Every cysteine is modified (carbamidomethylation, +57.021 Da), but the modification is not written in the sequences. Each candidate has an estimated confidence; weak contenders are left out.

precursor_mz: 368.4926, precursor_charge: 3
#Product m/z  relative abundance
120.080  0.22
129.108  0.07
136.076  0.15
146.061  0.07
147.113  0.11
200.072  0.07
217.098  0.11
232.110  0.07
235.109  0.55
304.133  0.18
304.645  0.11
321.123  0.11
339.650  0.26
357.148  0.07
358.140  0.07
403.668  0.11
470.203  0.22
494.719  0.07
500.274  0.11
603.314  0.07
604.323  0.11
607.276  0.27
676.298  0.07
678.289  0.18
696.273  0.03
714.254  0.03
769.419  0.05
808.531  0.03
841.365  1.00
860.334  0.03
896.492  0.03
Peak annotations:
y1 +K: 147.113
y3 +CY: 470.203
y4 +H: 607.276
y4^2: 304.133
y5^2 +A: 339.650
y6 +Y: 841.365
y7^2 +F: 494.719
a2: 235.109
imm F: 120.080
imm Y: 136.076
Possible peptides: {"DFYAHCYK": "99%"}
Formula: C51H66N12O14S
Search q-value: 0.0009
Species: Cicer arietinum
Measured neutral mass: 1102.456 Da

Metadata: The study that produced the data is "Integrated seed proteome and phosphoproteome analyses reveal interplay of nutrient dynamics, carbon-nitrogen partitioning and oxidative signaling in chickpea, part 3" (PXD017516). The sample originates from Cicer arietinum. Phosphoproteome study of chickpea seeds across three sequential developmental phases (nutrient synthesis, accumulation and utilization), spanning the photoheterotrophic developing seed to mature and germinating seeds. TiO2-enriched phosphopeptides from each phase were analysed in triplicate. Peptides were generated by digestion with trypsin. For these measurements the instrument was TripleTOF 6600.